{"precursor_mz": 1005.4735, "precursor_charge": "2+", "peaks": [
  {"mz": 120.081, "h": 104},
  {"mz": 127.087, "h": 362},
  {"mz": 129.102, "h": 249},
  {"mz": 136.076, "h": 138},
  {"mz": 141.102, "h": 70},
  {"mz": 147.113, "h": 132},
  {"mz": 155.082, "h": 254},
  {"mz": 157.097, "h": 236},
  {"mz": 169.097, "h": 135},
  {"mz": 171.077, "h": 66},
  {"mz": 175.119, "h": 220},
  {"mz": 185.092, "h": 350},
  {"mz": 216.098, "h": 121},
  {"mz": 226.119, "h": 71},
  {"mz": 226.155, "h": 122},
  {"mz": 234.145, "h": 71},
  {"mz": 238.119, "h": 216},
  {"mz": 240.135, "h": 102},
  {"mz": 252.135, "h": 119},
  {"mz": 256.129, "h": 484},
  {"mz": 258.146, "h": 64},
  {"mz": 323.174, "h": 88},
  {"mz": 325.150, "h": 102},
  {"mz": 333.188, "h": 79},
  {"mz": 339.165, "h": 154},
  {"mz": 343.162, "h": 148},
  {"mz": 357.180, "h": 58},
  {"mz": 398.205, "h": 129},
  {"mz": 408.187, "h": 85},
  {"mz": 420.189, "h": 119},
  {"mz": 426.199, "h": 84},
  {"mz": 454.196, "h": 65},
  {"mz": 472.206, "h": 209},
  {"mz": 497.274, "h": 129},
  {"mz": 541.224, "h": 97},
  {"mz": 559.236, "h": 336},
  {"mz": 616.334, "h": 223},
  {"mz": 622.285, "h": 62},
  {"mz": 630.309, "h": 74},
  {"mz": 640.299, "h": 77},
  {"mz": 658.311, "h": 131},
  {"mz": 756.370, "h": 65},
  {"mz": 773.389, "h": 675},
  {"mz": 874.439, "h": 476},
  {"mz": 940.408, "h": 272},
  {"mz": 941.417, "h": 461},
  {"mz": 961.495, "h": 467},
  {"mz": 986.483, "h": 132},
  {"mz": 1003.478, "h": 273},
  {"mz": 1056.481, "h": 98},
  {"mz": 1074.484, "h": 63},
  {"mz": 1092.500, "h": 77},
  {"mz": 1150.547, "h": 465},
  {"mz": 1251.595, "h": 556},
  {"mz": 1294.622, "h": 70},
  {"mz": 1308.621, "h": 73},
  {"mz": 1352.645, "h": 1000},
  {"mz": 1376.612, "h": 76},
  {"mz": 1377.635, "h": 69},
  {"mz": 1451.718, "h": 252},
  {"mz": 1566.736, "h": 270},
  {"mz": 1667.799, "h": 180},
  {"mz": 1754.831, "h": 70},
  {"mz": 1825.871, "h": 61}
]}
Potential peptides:
1. SPASTDVTTFETPQNTTGR - 99%
Modifications: none | Calculated monoisotopic mass: 2008.9338 Da | Precursor mass error: -0.7 ppm | Bonds covered: 13 of 18 | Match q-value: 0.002 | Measured neutral mass: 2008.932 Da | Termini: one end was not made by the enzyme | Stretches of unproven order: S1-P2, P13-T16, T17-G18
Matched peaks: 120.08 Imm-F; 141.10 PA-28 internal; 157.10 a2; 169.10 PA internal; 175.12 y1; 185.09 b2; 216.10 NT internal; 226.12 PQ internal; 238.12 b3-18; 256.13 b3; 325.15 b4-18; 333.19 y3; 343.16 b4; 357.18 PAST internal; 426.20 b5-18; 472.21 PASTD internal; 541.22 b6-18; 559.24 b6; 630.31 a7; 640.30 b7-18; 658.31 b7; 756.37 y7-17; 773.39 y7; 874.44 y8; 1003.48 y9; 1150.55 y10; 1251.60 y11; 1352.65 y12; 1451.72 y13; 1566.74 y14; 1667.80 y15; 1754.83 y16; 1825.87 y17

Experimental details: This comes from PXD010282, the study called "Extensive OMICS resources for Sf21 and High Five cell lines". Species listed for the study: Spodoptera frugiperda and Trichoplusia ni. Sample details: strain: Sf21; material: cells; extract: tryptic peptides, high pH reversed-phase prefractionated; method: MaxQuant Andromeda peak list, HCD FTMS. Digestion: trypsin. Where isotope peaks gave a fragment's charge, it was converted to its singly charged m/z.